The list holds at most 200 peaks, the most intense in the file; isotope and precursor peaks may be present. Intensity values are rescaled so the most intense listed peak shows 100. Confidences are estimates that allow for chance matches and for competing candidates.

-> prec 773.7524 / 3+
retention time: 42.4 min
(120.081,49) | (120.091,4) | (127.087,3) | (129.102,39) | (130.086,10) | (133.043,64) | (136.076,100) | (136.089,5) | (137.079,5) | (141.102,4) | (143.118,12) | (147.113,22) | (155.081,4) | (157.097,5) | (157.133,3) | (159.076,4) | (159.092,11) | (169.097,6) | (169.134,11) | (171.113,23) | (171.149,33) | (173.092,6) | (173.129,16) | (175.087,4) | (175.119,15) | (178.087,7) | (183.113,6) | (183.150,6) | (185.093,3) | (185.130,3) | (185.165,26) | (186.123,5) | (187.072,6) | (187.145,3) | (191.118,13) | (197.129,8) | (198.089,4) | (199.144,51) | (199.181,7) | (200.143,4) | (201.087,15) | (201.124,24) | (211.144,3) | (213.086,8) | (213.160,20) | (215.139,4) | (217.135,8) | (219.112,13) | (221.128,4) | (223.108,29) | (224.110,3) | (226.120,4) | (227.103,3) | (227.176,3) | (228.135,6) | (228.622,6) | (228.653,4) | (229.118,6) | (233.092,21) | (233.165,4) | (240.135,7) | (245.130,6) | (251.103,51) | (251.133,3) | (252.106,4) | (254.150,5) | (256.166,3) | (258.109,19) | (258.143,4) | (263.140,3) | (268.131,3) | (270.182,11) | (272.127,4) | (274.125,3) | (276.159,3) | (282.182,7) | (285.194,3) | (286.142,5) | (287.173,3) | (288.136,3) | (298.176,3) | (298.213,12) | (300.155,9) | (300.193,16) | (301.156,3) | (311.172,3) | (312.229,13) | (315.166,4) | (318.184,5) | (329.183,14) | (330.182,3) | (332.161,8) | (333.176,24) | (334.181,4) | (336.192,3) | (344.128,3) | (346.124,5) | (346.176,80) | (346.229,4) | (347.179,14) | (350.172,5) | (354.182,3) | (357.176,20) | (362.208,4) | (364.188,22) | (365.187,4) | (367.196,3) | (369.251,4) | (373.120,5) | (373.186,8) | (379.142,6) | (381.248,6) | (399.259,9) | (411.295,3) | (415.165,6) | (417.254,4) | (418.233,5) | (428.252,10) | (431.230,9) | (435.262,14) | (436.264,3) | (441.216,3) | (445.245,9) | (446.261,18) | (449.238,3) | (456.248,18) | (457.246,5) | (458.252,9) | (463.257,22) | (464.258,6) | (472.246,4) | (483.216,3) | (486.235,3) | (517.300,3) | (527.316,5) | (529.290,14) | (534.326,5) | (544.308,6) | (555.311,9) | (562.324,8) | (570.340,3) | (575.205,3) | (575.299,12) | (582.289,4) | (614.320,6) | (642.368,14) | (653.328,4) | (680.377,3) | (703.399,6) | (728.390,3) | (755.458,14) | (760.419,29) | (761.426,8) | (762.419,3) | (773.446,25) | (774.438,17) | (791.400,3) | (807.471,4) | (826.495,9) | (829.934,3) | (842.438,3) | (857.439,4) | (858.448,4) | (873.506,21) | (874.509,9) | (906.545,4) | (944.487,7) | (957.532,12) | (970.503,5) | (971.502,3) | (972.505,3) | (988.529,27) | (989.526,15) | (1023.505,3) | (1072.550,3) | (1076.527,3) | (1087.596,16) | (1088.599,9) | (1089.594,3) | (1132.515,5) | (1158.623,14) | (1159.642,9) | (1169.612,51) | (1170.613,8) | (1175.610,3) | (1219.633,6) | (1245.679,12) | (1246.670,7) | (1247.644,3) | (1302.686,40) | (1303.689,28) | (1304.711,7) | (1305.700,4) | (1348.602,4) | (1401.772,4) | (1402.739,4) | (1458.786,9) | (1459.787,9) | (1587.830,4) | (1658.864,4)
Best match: YSIVVVAEGVGSAVDIGKEIGEK
Match probability: 0.99
Modifications: none
Chemical formula: C103H171N25O35
Calculated mass: 2318.2369 Da
Error: -0.7 ppm
Matched intensity: 47%
Bonds covered: 21 of 22
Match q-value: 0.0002
Measured neutral mass: 2318.235 Da
Residues the ladder does not order: Y1-S2
Peak assignments:
129.102: y1-H2O
130.086: y1-NH3
136.076: immonium Y
137.079: immonium Y isotope
147.113: y1
223.108: a2
224.110: a2 isotope
233.092: b2-H2O
251.103: b2
252.106: b2 isotope
258.109: AEG internal
258.143: y2-H2O
268.131: EGV-H2O internal
270.182: VVA internal
276.159: y2
282.182: SIV-H2O internal
286.142: EGV internal
298.213: VVV internal
300.155: VAE internal
300.193: SIV internal
301.156: VAE internal isotope
312.229: IVV internal
315.166: y3-H2O
333.176: y3
334.181: y3 isotope
336.192: a3
346.176: b3-H2O
347.179: b3-H2O isotope
357.176: VAEG internal
364.188: b3
369.251: VVVA internal
399.259: SIVV internal
411.295: IVVV internal
428.252: y4-H2O
435.262: a4
436.264: a4 isotope
445.245: b4-H2O
446.261: y4
463.257: b4
464.258: b4 isotope
534.326: a5
544.308: y10++
562.324: b5
575.299: y5
703.399: y6
760.419: y7
761.426: y7 isotope
829.934: y17++
873.506: y8
874.509: y8 isotope
988.529: y9
989.526: y9 isotope
1087.596: y10
1088.599: y10 isotope
1089.594: y10 2nd isotope
1158.623: y11
1245.679: y12
1302.686: y13
1303.689: y13 isotope
1401.772: y14
1458.786: y15
1459.787: y15 isotope
1587.830: y16
1658.864: y17

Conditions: Enzyme used for proteolysis: trypsin. The peptide ions were fragmented by HCD; the mass spectrometer was Q Exactive HF.